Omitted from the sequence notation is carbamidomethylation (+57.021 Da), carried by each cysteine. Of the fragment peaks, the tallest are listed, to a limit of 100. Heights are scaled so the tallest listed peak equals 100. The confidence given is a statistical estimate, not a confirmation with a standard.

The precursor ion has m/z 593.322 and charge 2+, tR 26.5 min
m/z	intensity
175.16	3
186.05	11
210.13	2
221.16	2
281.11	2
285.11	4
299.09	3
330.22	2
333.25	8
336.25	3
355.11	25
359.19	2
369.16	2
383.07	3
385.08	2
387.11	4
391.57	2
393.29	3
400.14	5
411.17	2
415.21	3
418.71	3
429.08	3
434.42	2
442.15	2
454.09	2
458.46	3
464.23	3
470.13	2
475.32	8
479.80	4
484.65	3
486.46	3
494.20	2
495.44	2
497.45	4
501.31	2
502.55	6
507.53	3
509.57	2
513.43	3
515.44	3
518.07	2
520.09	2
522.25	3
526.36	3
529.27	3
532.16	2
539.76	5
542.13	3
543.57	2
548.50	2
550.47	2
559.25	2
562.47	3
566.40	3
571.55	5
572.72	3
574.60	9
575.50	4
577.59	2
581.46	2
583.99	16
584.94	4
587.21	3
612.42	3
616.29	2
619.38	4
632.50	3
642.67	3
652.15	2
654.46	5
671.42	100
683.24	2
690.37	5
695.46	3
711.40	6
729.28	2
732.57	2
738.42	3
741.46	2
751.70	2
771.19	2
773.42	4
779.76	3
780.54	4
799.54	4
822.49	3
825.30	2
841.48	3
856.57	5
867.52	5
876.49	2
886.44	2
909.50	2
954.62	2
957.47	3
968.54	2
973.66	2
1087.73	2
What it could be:
#1 [Gln->pyro-Glu]-QAFGKPVGTAAR, 99%
Mods: cyclisation to pyroglutamate on the N-terminus
Calculated monoisotopic mass: 1184.6302 Da
Intensity explained: 37%
Cleavages seen: 6 of 11
Neutral mass: 1184.629 Da
Order taken from the database: Q1-F3, G8-A11
Assignments:
671.42 → y7
583.99 → parent-H2O++
574.60 → y6
475.32 → y5
711.40 → b7
856.57 → y9
575.50 → y6 isotope
387.11 → b4
799.54 → y8
175.16 → y1
612.42 → b6
359.19 → a4
330.22 → b3
369.16 → b4-H2O

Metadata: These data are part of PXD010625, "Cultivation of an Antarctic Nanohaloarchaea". The study cultivates the Antarctic nanohaloarchaeon Candidatus Nanohaloarchaeum antarcticus and shows it depends on the haloarchaeal host Halorubrum lacusprofundi. Proteomics of an enrichment co-culture rich in the nanohaloarchaeon assessed its metabolic pathways and the very large SPEARE protein. Protein from one culture was separated by gel electrophoresis into molecular-weight slices, and each slice was analysed. Sample conditions: run type: fraction series; organism: Candidatus Nanohaloarchaeum antarcticus with Halorubrum lacusprofundi (enrichment co-culture); material: cells (whole cell protein extract); extract: SDS-PAGE gel slice, in-gel trypsin digest; fraction: gel slice 175-315 kDa. Digestion: trypsin. The instrument in this experiment was Orbitrap Fusion Lumos. Expect fragment mass errors of up to 0.5 m/z.